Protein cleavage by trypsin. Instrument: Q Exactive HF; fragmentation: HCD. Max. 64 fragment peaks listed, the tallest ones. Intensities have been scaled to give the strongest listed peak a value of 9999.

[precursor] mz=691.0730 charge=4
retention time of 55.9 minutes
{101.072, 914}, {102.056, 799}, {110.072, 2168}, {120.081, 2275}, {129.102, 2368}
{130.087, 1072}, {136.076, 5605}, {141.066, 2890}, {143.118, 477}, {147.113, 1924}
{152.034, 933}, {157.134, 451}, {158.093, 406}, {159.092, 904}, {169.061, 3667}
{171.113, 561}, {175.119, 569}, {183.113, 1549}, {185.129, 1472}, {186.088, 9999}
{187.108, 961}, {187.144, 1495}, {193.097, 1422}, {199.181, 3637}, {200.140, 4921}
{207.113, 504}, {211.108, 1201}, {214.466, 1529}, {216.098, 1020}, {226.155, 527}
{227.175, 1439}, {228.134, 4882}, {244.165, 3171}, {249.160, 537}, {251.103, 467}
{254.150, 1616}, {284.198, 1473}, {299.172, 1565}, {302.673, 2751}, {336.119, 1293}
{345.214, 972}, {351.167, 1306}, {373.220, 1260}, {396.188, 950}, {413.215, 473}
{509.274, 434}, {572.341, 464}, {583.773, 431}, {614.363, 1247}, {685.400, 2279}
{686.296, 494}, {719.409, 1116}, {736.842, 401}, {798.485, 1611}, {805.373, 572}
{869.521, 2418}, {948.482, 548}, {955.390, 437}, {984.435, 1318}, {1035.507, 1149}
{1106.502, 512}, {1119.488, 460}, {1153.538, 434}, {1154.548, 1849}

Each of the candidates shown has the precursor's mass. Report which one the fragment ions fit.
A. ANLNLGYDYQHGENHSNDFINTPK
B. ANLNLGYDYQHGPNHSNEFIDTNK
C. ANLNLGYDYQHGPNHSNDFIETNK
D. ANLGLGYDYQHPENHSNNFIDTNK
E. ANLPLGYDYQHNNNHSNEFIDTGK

Candidate A.

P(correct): 0.99
Interpreted peaks: 147.113: y1 +K | 244.165: y2 +P | 345.214: y3 +T | 572.341: y5 +IN | 719.409: y6 +F | 948.482: y8 +ND | 1035.507: y9 +S | 736.842: y13 2+ | 805.373: y14 2+ +H | 186.088: b2 +AN | 299.172: b3 +L | 413.215: b4 +N | 129.102: y1-H2O | 130.087: y1-NH3 | 226.155: y2-H2O | 169.061: b2-NH3 | 396.188: b4-NH3 | 509.274: b5-NH3 | 158.093: a2 | 143.118: int. LG-CO | 171.113: int. LG | 200.140: int. NL-CO | 216.098: int. NT | 228.134: int. NL | 336.119: int. GYD | 101.072: imm(Q) | 102.056: imm(E) | 110.072: imm(H) | 120.081: imm(F) | 136.076: imm(Y)